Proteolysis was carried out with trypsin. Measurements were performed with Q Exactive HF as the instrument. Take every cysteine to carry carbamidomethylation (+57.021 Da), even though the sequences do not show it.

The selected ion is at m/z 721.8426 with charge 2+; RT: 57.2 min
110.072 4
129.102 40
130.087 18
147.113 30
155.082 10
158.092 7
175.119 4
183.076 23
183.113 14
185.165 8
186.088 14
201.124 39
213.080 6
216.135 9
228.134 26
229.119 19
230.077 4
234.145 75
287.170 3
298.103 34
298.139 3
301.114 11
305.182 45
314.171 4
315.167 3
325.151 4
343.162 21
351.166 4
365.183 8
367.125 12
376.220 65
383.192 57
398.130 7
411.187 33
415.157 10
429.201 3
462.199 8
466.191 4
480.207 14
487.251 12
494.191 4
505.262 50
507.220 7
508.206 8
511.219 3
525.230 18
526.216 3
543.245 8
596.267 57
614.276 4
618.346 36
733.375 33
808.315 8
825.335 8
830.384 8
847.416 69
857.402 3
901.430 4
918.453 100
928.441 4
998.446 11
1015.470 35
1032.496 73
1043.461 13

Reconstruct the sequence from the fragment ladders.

The 2+ precursor ion, m/z 721.8426, has neutral mass 1441.671 Da.

y ions, from the C-terminus, starting at water plus a proton (19.018):
y1 147.113: +128.095 = K
y2 234.145: +87.032 = S
y3 305.182: +71.037 = A
y4 376.220: +71.038 = A
y5 505.262: +129.042 = E
y6 618.346: +113.084 = L/I
y7 733.375: +115.029 = D
y8 847.416: +114.041 = N
y9 918.453: +71.037 = A
y10 1032.496: +114.043 = N
Intact peptide (MH+) less the final y ion: 410.18 = unidentified residues

Reading from the N-terminal end, the b series starts at a proton (1.007):
b ion 183.076: +182.069 = unidentified residues
b ion 298.103: +115.027 = D
b ion 411.187: +113.084 = L/I
b ion 525.230: +114.043 = N
b ion 596.267: +71.037 = A
b ion 825.335: +229.068 = a gap (could be D + N, in either order)

Together the steps give <182.069>DLNANDLEAASK, with each open stretch written as its mass. Any L could be I.

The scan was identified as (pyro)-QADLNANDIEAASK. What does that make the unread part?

182.069 = (pyro)-QA (calculated 182.069)
Its calculated mass is 1441.669 Da, and the precursor gives 1441.671.

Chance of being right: 99%
Interpreted peaks: 129.102 -> y1-H2O, 130.087 -> y1-NH3, 147.113 -> y1, 155.082 -> a2, 158.092 -> internal NA-CO, 183.076 -> b2, 186.088 -> internal NA, 201.124 -> internal DL-CO, 216.135 -> y2-H2O, 228.134 -> internal LN, 229.119 -> internal DL, 230.077 -> internal ND, 234.145 -> y2, 287.170 -> y3-H2O, 298.103 -> b3, 301.114 -> internal AND, 305.182 -> y3, 314.171 -> internal IEA, 343.162 -> internal DLN, 376.220 -> y4, 383.192 -> a4, 411.187 -> b4, 415.157 -> internal NAND, 429.201 -> internal DIEA, 487.251 -> y5-H2O, 505.262 -> y5, 507.220 -> b5-H2O, 508.206 -> b5-NH3, 525.230 -> b5, 596.267 -> b6, 618.346 -> y6, 733.375 -> y7, 808.315 -> b8-NH3, 825.335 -> b8, 830.384 -> y8-NH3, 847.416 -> y8, 901.430 -> y9-NH3, 918.453 -> y9, 1015.470 -> y10-NH3, 1032.496 -> y10